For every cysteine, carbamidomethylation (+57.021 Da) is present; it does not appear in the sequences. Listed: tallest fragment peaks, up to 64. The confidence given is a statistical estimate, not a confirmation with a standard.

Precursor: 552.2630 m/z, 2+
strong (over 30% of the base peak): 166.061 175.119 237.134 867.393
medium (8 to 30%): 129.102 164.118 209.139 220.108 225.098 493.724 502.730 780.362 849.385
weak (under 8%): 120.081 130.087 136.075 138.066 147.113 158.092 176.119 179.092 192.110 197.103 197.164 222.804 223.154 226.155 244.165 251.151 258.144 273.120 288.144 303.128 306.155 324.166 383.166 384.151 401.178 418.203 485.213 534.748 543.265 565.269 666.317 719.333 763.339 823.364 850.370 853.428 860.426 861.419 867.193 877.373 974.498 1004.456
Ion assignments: imm(F) at 120.081, y1-NH3 at 158.092, y1 at 175.119, internal HS-CO at 197.103, a2 at 209.139, internal HS at 225.098, b2 at 237.134, y2-NH3 at 273.120, internal SNT at 303.128, b3-H2O at 306.155, b3 at 324.166, y3-NH3 at 401.178, y3 at 418.203, y8-H2O++ at 493.724, y8++ at 502.730, y4 at 565.269, y5 at 666.317, y6-NH3 at 763.339, y6 at 780.362, y7-H2O at 849.385, y7-NH3 at 850.370, y7 at 867.393, y8 at 1004.456
Match: VHSNTFQDR
Assignment confidence: very strong
Lower-ranked matches: none
Modifications: none; Theoretical neutral mass: 1102.5156 Da; Error: -3.7 ppm; Intensity explained: 67%; Bonds covered: 7 of 8; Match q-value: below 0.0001; Taxon: Mus musculus

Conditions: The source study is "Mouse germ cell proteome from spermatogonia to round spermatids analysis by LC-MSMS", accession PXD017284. Sample source (organism): Mus musculus. Experimental condition: material: male germ cells; time: round spermatids; fraction: fraction 1. The proteins underwent trypsin digestion. Instrument: Q Exactive HF, HCD.